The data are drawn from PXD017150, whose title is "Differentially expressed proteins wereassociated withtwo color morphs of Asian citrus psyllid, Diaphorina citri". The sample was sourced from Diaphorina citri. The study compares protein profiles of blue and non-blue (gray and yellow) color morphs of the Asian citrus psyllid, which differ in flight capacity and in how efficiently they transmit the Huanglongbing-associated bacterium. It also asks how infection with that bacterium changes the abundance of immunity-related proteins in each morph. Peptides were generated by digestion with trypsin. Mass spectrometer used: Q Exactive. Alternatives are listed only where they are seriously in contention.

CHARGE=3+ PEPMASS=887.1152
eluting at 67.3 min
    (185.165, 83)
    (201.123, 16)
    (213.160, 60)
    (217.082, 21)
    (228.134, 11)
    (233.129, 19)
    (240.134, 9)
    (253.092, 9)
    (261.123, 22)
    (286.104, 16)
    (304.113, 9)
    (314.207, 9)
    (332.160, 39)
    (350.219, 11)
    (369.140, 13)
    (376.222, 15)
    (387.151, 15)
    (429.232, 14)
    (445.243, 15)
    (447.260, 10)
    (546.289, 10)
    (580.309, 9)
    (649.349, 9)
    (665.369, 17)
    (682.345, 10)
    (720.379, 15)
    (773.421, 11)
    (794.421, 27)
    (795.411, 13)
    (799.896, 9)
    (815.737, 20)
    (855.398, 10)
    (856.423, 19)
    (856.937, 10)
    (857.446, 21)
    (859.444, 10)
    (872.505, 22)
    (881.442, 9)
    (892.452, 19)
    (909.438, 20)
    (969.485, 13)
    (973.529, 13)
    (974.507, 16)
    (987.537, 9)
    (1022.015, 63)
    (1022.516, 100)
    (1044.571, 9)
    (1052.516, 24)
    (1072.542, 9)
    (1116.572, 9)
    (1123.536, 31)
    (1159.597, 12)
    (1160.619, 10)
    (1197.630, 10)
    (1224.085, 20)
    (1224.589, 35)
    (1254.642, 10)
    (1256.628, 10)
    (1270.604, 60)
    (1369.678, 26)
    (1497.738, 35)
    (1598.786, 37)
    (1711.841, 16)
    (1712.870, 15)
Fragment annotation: y5 (665.369), y6 +E (794.421), y7 +D (909.438), y8 +E[Methyl] (1052.516), y9 +A (1123.536), y10 +F (1270.604), y11 +V (1369.678), y13 +GA (1497.738), y14 +T (1598.786), y14^2 (799.896), y15 +L (1711.841), y15^2 (856.423), y18^2 +PYA (1022.015), y19^2 +T (1072.542), y22^2 +TDS (1224.085), b2 +IV (213.160), b3 +T (314.207), b4 +D (429.232), a2 (185.165), precursor-NH3^3 (881.442), internal VT (201.123), internal TD (217.082), internal GAV (228.134), internal PY-CO (233.129), internal PY (261.123), internal TDS-H2O (286.104), internal TDS (304.113), internal PYA (332.160), internal PYAL (445.243), internal PYALT (546.289), y18^2 isotope (1022.516), y22^2 isotope (1224.589)
Assignment: IVTDSTPYALTGAVFAE[Methyl]DESFQKR
Estimated probability: 90%
Next best: -
Modified residues: methylation on E17 | Molecular formula: C119H183N29O40 | Bonds covered: 15 of 23 | Order taken from the database: I1-V2, P7-A9, G12-A13, S20-R24